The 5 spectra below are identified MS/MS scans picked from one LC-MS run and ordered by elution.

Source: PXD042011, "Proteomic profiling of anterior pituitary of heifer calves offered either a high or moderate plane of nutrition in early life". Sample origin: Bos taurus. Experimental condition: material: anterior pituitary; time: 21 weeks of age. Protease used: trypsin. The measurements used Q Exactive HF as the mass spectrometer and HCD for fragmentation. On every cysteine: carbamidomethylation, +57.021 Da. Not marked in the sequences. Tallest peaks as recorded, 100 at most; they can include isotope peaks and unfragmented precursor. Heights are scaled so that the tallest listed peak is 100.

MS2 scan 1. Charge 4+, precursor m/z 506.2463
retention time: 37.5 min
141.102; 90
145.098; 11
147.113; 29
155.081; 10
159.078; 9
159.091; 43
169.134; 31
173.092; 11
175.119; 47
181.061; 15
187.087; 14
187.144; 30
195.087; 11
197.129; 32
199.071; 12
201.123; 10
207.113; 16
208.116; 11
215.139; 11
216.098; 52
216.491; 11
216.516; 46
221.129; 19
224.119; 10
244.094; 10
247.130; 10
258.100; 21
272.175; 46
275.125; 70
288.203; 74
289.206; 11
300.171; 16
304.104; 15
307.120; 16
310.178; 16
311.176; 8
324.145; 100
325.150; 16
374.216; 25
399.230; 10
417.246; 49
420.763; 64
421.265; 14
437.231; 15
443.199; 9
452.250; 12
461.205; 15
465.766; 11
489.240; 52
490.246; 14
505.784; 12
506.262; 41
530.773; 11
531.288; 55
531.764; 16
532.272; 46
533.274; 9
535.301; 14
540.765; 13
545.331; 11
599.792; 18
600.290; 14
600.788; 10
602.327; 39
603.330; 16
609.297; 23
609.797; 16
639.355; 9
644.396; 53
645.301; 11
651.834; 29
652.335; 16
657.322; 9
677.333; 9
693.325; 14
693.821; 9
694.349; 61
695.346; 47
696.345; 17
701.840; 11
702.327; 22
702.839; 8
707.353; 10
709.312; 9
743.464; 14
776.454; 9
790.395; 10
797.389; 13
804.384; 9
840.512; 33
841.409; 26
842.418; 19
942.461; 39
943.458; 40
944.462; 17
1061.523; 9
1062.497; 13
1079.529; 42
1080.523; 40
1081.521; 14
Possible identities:
1. GFHQLHGVDGSPGMLDQAR [highly likely]
Modified residues: none
Molecular formula: C86H132N28O27S
Protein match: Methyltransferase like 27 (METTL27, A0A3Q1LLI2)
Protein's organism: Bos taurus
What each peak is:
* 175.12 = y(1) +R
* 374.22 = y(3) +QA
* 489.24 = y(4) +D
* 602.33 = y(5) +L
* 790.40 = y(7) +GM
* 645.30 = b(13)++
* 187.09 = b(2)-H2O
* 324.15 = b(3)-H2O
* 325.15 = b(3)-H2O M+1
* 490.25 = y(4) M+1
* 603.33 = y(5) M+1

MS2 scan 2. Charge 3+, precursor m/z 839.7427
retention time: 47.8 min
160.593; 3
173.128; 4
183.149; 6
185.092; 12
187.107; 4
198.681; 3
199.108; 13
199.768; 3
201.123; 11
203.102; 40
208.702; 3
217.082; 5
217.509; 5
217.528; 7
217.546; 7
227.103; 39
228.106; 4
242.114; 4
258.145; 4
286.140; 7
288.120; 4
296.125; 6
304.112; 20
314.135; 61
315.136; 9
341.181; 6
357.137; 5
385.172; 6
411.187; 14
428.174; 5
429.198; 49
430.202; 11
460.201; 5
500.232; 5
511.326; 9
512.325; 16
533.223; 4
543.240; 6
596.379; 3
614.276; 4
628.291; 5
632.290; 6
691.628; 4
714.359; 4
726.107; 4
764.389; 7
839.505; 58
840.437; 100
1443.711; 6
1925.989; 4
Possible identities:
1. VSDSATASEKPISAVTVTDASAPESP [highly likely]
Modified residues: none
Molecular formula: C105H173N27O44
Protein match: Golgi reassembly stacking protein 2 (GORASP2, A0A3Q1MS08)
Protein's organism: Bos taurus
What each peak is:
* 203.10 = y(2) +SP
* 429.20 = y(4) +PE
* 500.23 = y(5) +A
* 187.11 = b(2) +VS
* 460.20 = b(5) +DSA
* 632.29 = b(7) +TA
* 1443.71 = b(15)
* 185.09 = y(2)-H2O
* 314.14 = y(3)-H2O
* 411.19 = y(4)-H2O
* 543.24 = b(6)-H2O
* 614.28 = b(7)-H2O
* 764.39 = b(16)-NH3++
* 173.13 = internal IS-CO
* 199.11 = internal PE-CO
* 201.12 = internal IS
* 217.08 = internal SE
* 227.10 = internal PE
* 258.15 = internal EK
* 288.12 = internal ASE
* 385.17 = internal SAPE
* 228.11 = internal PE M+1
* 315.14 = y(3)-H2O M+1
* 430.20 = y(4) M+1

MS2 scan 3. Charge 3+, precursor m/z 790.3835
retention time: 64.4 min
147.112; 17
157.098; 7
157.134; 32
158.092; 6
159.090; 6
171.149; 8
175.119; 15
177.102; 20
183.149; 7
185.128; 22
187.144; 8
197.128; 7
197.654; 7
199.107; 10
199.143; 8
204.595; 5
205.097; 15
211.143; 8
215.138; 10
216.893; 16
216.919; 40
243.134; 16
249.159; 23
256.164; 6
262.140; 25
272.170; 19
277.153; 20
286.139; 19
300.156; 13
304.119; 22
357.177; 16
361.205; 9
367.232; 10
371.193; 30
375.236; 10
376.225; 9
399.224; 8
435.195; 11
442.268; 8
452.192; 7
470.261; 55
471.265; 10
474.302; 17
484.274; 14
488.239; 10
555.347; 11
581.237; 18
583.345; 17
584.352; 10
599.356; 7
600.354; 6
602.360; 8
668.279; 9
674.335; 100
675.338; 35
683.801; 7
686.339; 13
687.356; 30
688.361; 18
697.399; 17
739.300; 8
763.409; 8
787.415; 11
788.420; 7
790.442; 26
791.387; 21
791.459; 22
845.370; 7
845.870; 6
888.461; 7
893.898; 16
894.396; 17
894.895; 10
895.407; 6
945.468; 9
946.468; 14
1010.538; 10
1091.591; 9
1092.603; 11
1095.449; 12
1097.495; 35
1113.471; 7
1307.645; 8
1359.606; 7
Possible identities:
1. AIVDALPPPCESACTIPTDVDK [almost certain]
Modified residues: only the fixed ones
Molecular formula: C101H165N25O36S2
Protein match: Inorganic pyrophosphatase (PPA1, P37980)
Protein's organism: Bos taurus
What each peak is:
* 147.11 = y(1) +K
* 262.14 = y(2) +D
* 361.21 = y(3) +V
* 674.34 = y(6) +PTD
* 787.42 = y(7) +I
* 888.46 = y(8) +T
* 845.37 = y(15)++
* 893.90 = y(16)++ +P
* 185.13 = b(2) +AI
* 399.22 = b(4) +VD
* 470.26 = b(5) +A
* 583.35 = b(6) +L
* 157.13 = a(2)
* 442.27 = a(5)
* 555.35 = a(6)
* 286.14 = internal VDA
* 300.16 = internal DAL
* 452.19 = internal PPPC
* 581.24 = internal PPPCE
* 471.27 = b(5) M+1
* 584.35 = b(6) M+1
* 675.34 = y(6) M+1
* 788.42 = y(7) M+1
* 845.87 = y(15)++ M+1
* 894.40 = y(16)++ M+1
* 894.90 = y(16)++ M+2

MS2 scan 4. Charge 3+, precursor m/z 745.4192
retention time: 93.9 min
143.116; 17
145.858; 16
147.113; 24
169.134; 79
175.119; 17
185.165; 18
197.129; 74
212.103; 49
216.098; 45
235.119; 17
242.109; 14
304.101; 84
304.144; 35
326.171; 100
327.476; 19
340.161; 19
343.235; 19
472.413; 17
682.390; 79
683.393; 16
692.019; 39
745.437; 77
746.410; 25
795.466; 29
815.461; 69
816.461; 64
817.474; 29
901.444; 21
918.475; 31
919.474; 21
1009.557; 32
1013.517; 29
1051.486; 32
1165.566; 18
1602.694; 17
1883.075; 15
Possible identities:
1. TNILNSEQIIVDVLPNQPVK [highly likely]
Modified residues: none
Molecular formula: C99H168N26O32
Protein match: Structural maintenance of chromosomes flexible hinge domain-containing protein 1 (SMCHD1, A0AAA9RTW0)
Protein's organism: Bos taurus
What each peak is:
* 147.11 = y(1) +K
* 343.24 = y(3) +PV
* 682.39 = y(6) +PNQ
* 795.47 = y(7) +L
* 1009.56 = y(9) +DV
* 216.10 = b(2) +TN
* 1013.52 = b(9)
* 340.16 = internal PNQ
* 683.39 = y(6) M+1

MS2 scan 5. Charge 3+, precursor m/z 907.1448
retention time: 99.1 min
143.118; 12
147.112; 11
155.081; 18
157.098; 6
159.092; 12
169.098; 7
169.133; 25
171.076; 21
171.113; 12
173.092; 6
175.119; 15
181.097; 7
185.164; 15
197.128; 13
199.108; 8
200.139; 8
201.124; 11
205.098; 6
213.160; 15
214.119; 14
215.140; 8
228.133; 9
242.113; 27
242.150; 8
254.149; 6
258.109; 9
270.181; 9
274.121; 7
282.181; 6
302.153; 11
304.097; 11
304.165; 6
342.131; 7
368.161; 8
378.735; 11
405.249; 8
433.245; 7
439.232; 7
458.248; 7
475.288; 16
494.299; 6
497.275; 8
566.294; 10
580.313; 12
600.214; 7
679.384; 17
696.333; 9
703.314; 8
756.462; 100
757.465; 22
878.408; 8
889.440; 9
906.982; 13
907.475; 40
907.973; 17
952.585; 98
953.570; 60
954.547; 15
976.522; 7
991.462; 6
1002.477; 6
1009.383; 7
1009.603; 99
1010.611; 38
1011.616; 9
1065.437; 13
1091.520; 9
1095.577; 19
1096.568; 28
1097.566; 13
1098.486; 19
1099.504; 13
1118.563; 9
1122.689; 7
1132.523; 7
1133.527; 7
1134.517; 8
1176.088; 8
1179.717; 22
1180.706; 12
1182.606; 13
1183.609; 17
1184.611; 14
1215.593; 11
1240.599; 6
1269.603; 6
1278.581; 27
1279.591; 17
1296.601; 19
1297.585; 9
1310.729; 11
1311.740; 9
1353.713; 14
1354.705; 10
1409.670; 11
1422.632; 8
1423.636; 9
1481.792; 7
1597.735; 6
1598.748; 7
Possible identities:
1. IVGYFVSGCDPTIMGIGPVPAISGALK [almost certain]
Modified residues: only the fixed ones
Molecular formula: C124H199N29O35S2
Protein match: 3-ketoacyl-CoA thiolase, mitochondrial (ACAA2, Q3T0R7)
Protein's organism: Bos taurus
What each peak is:
* 147.11 = y(1) +K
* 475.29 = y(5)
* 756.46 = y(8) +PAI
* 378.74 = y(8)++
* 952.59 = y(10) +PV
* 1009.60 = y(11) +G
* 1122.69 = y(12) +I
* 1179.72 = y(13) +G
* 213.16 = b(2) +IV
* 270.18 = b(3) +G
* 433.25 = b(4) +Y
* 580.31 = b(5) +F
* 679.38 = b(6) +V
* 1098.49 = b(10)
* 1296.60 = b(12) +PT
* 1409.67 = b(13) +I
* 1597.74 = b(15) +MG
* 1278.58 = b(12)-H2O
* 185.16 = a(2)
* 405.25 = a(4)
* 228.13 = internal GIG
* 242.15 = internal GAL
* 254.15 = internal GPV
* 282.18 = internal PAI
* 302.15 = internal IMG
* 368.16 = internal GYF
* 497.28 = internal PAISGA
* 757.47 = y(8) M+1
* 1010.61 = y(11) M+1
* 1011.62 = y(11) M+2
* 1279.59 = b(12)-H2O M+1
* 1598.75 = b(15) M+1